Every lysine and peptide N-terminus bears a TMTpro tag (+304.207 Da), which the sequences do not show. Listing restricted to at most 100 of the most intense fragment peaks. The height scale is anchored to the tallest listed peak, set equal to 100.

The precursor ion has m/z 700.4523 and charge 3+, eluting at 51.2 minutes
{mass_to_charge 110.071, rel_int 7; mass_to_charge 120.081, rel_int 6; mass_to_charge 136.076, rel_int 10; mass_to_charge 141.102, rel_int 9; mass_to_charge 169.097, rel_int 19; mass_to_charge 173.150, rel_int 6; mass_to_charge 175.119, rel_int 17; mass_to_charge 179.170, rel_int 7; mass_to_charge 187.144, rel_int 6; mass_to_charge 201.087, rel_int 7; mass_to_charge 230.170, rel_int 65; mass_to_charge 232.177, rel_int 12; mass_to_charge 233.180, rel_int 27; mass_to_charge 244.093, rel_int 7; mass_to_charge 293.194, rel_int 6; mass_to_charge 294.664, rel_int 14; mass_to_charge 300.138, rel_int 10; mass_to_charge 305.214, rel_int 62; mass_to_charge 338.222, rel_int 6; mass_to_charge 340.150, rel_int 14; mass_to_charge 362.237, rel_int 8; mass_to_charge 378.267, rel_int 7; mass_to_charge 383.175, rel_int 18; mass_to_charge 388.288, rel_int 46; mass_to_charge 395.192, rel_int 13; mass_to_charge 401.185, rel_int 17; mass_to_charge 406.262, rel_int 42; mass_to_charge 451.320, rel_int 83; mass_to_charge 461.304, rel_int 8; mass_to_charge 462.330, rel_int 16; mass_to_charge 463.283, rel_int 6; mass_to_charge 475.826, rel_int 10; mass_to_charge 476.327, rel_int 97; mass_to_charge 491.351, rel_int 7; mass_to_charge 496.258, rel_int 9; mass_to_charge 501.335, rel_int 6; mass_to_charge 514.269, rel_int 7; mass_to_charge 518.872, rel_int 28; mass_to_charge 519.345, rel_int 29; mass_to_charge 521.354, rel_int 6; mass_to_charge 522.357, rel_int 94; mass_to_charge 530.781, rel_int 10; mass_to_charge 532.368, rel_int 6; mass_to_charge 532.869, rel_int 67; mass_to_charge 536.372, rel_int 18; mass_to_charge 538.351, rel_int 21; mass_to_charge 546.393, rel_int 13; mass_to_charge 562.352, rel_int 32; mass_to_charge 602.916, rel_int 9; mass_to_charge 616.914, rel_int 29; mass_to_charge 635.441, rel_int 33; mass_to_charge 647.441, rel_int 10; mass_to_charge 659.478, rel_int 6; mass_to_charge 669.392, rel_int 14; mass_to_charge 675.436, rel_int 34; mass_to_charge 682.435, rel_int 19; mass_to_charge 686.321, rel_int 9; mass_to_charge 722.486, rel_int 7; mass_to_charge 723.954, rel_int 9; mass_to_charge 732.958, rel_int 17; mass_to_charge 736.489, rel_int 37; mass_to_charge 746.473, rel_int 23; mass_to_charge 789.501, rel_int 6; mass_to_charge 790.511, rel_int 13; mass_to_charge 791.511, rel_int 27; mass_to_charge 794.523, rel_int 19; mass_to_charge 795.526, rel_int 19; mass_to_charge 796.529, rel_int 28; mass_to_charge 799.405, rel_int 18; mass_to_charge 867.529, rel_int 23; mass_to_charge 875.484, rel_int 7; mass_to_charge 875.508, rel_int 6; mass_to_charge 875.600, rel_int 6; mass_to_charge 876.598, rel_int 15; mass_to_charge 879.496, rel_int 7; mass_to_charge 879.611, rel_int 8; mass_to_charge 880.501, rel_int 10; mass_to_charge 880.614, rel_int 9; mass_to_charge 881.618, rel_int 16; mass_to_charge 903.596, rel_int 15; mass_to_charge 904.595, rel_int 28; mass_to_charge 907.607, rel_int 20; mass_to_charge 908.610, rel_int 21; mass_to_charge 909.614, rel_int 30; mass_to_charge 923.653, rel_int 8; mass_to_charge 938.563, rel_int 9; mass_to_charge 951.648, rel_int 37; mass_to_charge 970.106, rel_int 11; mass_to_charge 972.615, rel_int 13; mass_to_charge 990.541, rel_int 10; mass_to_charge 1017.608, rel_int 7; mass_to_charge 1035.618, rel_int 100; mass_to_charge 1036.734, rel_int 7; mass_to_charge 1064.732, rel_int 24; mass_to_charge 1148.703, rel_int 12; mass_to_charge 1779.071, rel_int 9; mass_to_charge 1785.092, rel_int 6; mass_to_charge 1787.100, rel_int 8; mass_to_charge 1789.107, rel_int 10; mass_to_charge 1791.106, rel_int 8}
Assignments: 451.320 y1 | 522.357 y2 | 635.441 y3 | 736.489 y4 | 867.529 y5 | 938.563 y6 | 1035.618 y7 | 1148.703 y8 | 406.262 b1 | 519.345 b2 | 951.648 b3 | 476.327 b3²⁺ | 1064.732 b4 | 532.869 b4²⁺ | 616.914 b6²⁺ | 682.435 b7²⁺ | 732.958 b8²⁺ | 789.501 b9²⁺ | 1017.608 y7-H2O | 501.335 b2-H2O | 723.954 b8-H2O²⁺ | 378.267 a1 | 491.351 a2 | 923.653 a3 | 1036.734 a4 | 141.102 PA-CO internal | 169.097 PA internal | 300.138 PAM internal | 401.185 PAMT internal | 514.269 PAMTI internal | 546.393 LK internal | 659.478 LKI internal | 305.214 cleaved tag
First choice: TLKIPAMTIAK
How sure: near certain
Other contenders: nothing close
Mods: only the fixed ones
Formula: C78[13C]21H174N16[15N]6O23S
Monoisotopic mass: 2098.3370 Da
Precursor error: -0.9 ppm
Intensity explained: 49%
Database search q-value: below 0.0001
From protein: 60 kDa heat shock protein, mitochondrial (HSPD1, P10809)
Protein's organism: Homo sapiens

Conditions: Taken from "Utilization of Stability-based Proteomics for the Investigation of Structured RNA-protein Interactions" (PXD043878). The sample is from Homo sapiens. Sample details: strain: LNCaP; material: nuclear lysate. The protein sample was treated with trypsin for digestion. The mass spectrometer used was Orbitrap Exploris 480, with HCD as the fragmentation method.